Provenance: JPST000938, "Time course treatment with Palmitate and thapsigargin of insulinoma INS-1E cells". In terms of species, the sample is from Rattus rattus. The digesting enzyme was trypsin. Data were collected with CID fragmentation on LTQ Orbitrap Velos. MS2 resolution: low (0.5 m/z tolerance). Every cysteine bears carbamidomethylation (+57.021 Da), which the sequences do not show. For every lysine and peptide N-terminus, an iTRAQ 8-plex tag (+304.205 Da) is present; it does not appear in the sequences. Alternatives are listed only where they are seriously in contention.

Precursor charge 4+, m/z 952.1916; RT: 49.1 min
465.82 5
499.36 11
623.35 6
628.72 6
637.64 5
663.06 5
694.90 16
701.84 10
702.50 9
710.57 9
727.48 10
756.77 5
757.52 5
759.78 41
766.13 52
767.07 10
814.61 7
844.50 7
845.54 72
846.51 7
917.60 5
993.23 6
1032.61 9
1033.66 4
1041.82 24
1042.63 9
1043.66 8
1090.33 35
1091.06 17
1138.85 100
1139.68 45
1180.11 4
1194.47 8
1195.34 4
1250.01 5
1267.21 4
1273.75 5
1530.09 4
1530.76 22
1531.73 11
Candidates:
- GHPNYGLTEEQPPPPPYSDQACGEEQPVRHD, good, 90%
Mods: only the fixed ones | Formula: C157[13C]7H241N46[15N]O56S | Calculated monoisotopic mass: 3804.7381 Da | Backbone bonds with an ion: 10 of 30 | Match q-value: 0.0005
Labelled peaks:
465.82 5 b6^2
499.36 11 b2
623.35 6 y5
628.72 6 ?
637.64 5 b9^2
663.06 5 ?
694.90 16 y18^3
701.84 10 b10^2
702.50 9 ?
710.57 9 b4
727.48 10 y19^3
756.77 5 ?
757.52 5 ?
759.78 41 y20^3
766.13 52 b11^2
767.07 10 ?
814.61 7 ?
844.50 7 ?
845.54 72 ?
846.51 7 ?
917.60 5 ?
993.23 6 y17^2
1032.61 9 y18-H2O^2
1033.66 4 ?
1041.82 24 y18^2
1042.63 9 ?
1043.66 8 ?
1090.33 35 b17^2 or y19^2
1091.06 17 ?
1138.85 100 y20^2
1139.68 45 ?
1180.11 4 ?
1194.47 8 ?
1195.34 4 ?
1250.01 5 ?
1267.21 4 y22^2
1273.75 5 b9
1530.09 4 ?
1530.76 22 b11
1531.73 11 b11+i